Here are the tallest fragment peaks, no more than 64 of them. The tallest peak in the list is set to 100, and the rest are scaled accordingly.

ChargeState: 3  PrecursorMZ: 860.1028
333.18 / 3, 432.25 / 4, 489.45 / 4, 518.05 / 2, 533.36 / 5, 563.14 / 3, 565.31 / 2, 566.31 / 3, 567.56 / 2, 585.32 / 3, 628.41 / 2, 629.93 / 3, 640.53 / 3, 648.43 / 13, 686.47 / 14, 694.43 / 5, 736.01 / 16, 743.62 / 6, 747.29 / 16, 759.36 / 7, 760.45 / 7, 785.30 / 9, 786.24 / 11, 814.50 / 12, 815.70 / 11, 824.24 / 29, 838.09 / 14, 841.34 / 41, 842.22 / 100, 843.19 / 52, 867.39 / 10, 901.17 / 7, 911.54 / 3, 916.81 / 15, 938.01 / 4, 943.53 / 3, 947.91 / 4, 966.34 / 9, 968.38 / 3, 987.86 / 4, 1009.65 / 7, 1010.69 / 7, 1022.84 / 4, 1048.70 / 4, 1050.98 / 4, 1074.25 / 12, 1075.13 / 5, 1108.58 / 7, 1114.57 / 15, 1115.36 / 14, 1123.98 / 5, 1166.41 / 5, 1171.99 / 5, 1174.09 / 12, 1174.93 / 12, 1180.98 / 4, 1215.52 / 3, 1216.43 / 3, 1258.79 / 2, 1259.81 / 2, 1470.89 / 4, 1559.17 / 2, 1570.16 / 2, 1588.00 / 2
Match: ASGDIGSATPGESQLVVYVVDTVTGR (90%)
Modified residues: none
Molecular formula: C110H180N30O41
Precursor error: -2.2 ppm
Bond coverage: 11 of 25
Order taken from the database: A1-Q14, G25-R26
Ion assignments:
333.18 / 3 y3, 432.25 / 4 y4, 489.45 / 4 ?, 518.05 / 2 ?, 533.36 / 5 y5, 563.14 / 3 ?, 565.31 / 2 ?, 566.31 / 3 ?, 567.56 / 2 ?, 585.32 / 3 ?, 628.41 / 2 ?, 629.93 / 3 b14++, 640.53 / 3 ?, 648.43 / 13 y6, 686.47 / 14 b15++, 694.43 / 5 ?, 736.01 / 16 b16++, 743.62 / 6 ?, 747.29 / 16 y7, 759.36 / 7 ?, 760.45 / 7 ?, 785.30 / 9 b17++, 786.24 / 11 ?, 814.50 / 12 ?, 815.70 / 11 ?, 824.24 / 29 y15-H2O++, 838.09 / 14 ?, 841.34 / 41 ?, 842.22 / 100 ?, 843.19 / 52 ?, 867.39 / 10 b18++, 901.17 / 7 ?, 911.54 / 3 ?, 916.81 / 15 b19++, 938.01 / 4 ?, 943.53 / 3 ?, 947.91 / 4 ?, 966.34 / 9 b20++, 968.38 / 3 ?, 987.86 / 4 ?, 1009.65 / 7 y9, 1010.69 / 7 ?, 1022.84 / 4 ?, 1048.70 / 4 ?, 1050.98 / 4 ?, 1074.25 / 12 b22++, 1075.13 / 5 ?, 1108.58 / 7 y10, 1114.57 / 15 b23-H2O++, 1115.36 / 14 ?, 1123.98 / 5 ?, 1166.41 / 5 ?, 1171.99 / 5 ?, 1174.09 / 12 b24++, 1174.93 / 12 ?, 1180.98 / 4 ?, 1215.52 / 3 ?, 1216.43 / 3 ?, 1258.79 / 2 b14, 1259.81 / 2 b14 iso1, 1470.89 / 4 b16, 1559.17 / 2 ?, 1570.16 / 2 ?, 1588.00 / 2 ?

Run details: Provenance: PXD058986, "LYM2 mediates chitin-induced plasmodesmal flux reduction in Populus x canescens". The sample was sourced from Populus tremula x Populus alba. Sample conditions: strain: INRA 717-1B4; material: leaf; extract: chitin bead affinity pull-down, SDS-PAGE gel slice in-gel tryptic digest. The proteins underwent trypsin digestion. The instrument used was LTQ Orbitrap Velos. Expect fragment mass errors of up to 0.5 m/z.